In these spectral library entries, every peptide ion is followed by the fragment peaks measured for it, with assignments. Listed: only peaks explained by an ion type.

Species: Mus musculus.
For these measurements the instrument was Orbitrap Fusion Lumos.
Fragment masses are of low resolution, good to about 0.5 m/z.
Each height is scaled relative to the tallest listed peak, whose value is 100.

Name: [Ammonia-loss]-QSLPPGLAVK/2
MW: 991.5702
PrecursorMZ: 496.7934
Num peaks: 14
129.1 52 y1-H2O
147.2 51 y1
171.2 23 a2
199.2 30 b2
246.1 23 y2
284.2 27 a3
292.9 24 y6²⁺
295.2 20 b3-NH3
317.2 26 y3
341.3 100 y7²⁺
584.3 68 y6
585.3 27 y6 M+1
681.3 51 y7
682.3 21 y7 M+1
P(correct): 99%